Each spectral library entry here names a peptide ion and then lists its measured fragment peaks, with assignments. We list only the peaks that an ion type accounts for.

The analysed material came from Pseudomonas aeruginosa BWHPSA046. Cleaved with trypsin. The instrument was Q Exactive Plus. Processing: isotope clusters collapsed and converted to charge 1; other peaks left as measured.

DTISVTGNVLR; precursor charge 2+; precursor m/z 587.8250
86.097;0.99 Imm-L/I
173.129;0.08 internal IS-CO
175.119;0.20 y1
185.165;0.17 internal VL-CO
189.087;0.10 a2
199.072;0.07 b2-H2O
201.123;0.17 internal IS
213.159;0.04 internal VL
217.081;0.18 b2
312.153;0.21 b3-H2O
399.186;0.23 b4-H2O
558.337;0.18 y5
659.383;0.59 y6
758.450;0.32 y7
845.482;1.00 y8
How sure: 99%

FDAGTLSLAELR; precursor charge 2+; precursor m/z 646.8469
102.056;0.09 Imm-E
120.081;1.00 Imm-F
159.077;0.07 internal GT
175.119;0.33 y1
201.124;0.14 internal LS
235.108;0.23 a2
263.103;0.58 b2
288.204;0.19 y2
334.140;0.06 b3
474.195;0.06 b5-H2O
488.285;0.14 y4
601.365;0.23 y5
688.400;0.85 y6
801.486;0.49 y7
902.529;0.29 y8
959.551;0.55 y9
1030.585;0.44 y10
1145.611;0.14 y11
How sure: 99%

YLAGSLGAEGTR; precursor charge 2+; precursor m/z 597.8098
86.097;0.18 Imm-L/I
136.076;0.51 Imm-Y
145.060;0.01 internal GS
157.133;0.01 internal LA-CO
173.128;0.02 internal SL-CO
175.119;0.05 y1
185.129;0.01 internal LA
201.124;0.01 internal SL
249.160;0.64 a2
277.155;0.27 b2
333.187;0.06 y3
348.192;0.03 b3
533.264;0.04 y5
590.288;0.26 y6
703.374;0.12 y7
790.406;0.09 y8
847.425;0.41 y9
900.451;0.04 y10-H2O
901.441;0.02 b10-H2O
918.462;1.00 y10
1031.545;0.06 y11
How sure: 99%

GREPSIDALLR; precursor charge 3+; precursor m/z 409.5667
86.097;1.00 Imm-L/I
112.087;0.04 Imm-R-NH3
159.077;0.08 internal DA-CO
175.119;0.29 y1
187.072;0.07 internal DA
197.102;0.04 b2-NH3
201.124;0.05 internal SI
264.133;0.04 b5++
271.175;0.07 y2-NH3
288.202;0.18 y2
343.173;0.09 b3
401.288;0.34 y3
472.325;0.31 y4
499.261;0.11 a5
509.246;0.36 b5-H2O
527.258;0.67 b5
569.337;0.05 y5-H2O
587.351;0.82 y5
612.347;0.22 a6
640.344;0.07 b6
700.431;0.03 y6
755.370;0.07 b7
How sure: 99%

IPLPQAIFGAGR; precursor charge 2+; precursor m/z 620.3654
86.097;0.19 Imm-L/I
120.081;0.03 Imm-F
157.134;0.04 internal AI-CO
175.120;0.03 y1
183.149;0.14 a2
185.130;0.03 internal AI
211.144;0.23 b2
226.119;0.06 internal PQ
297.158;0.04 internal PQA
324.229;0.03 b3
360.199;0.03 y4
410.240;0.02 internal LPQA
450.240;0.03 y9-NH3++
507.271;0.05 y5
515.297;0.02 y10++
691.390;0.10 y7
802.417;0.01 y8-NH3
819.445;0.04 y8
916.500;1.00 y9
1029.584;0.10 y10
1126.635;0.05 y11
How sure: 99%

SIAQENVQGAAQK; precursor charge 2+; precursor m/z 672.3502
101.071;0.13 Imm-Q
173.128;1.00 a2
200.102;0.39 internal GAA
201.123;0.68 b2
272.161;0.13 b3
346.207;0.19 y3
474.268;0.52 y5
527.766;0.14 y10-H2O++
585.300;0.14 y6-NH3
602.322;0.32 y6
701.392;0.16 y7
815.447;0.41 y8
944.481;0.65 y9
1072.536;0.21 y10
1143.571;0.36 y11
How sure: 99%